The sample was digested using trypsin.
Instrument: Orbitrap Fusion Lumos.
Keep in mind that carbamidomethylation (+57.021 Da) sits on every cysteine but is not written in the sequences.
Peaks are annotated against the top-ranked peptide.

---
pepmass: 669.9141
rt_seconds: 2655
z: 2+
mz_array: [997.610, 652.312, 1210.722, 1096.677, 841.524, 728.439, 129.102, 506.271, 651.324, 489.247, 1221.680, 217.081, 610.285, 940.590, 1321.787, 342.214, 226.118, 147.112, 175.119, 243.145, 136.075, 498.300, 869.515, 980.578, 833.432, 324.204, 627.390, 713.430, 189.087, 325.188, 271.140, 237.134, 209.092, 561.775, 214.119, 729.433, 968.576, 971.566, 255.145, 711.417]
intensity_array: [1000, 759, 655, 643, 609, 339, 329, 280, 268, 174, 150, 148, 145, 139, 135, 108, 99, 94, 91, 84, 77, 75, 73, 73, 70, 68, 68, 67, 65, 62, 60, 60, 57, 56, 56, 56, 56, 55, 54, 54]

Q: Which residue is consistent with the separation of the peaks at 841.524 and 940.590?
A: The gap equals 99.066 and corresponds to valine (V), which has a residue mass of 99.068.

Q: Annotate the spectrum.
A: [(129.102, "y1-H2O+"), (147.112, "y1+"), (214.119, "int. NV"), (226.118, "b2-NH3+"), (243.145, "b2+"), (271.140, "int. NVG"), (324.204, "b3-H2O+"), (325.188, "b3-NH3+"), (342.214, "b3+"), (498.300, "b5+"), (627.390, "y5+"), (711.417, "y6-NH3+"), (728.439, "y6+"), (841.524, "y7+"), (940.590, "y8+"), (980.578, "y9-NH3+"), (997.610, "y9+"), (1096.677, "y10+"), (1210.722, "y11+")]

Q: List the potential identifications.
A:
#1 KNVGVITLNRPK (confidence 0.99)

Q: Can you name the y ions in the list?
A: y1, y5, y6, y7, y8, y9, y10 and y11.

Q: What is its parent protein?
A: Probable enoyl-CoA hydratase, mitochondrial (g.32777, A0A1B6FIZ5, Cuerna arida), residues 44 to 55.

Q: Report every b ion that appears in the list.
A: b2, b3 and b5.

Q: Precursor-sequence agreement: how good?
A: The calculated m/z is 669.9144, so the error is -0.5 ppm.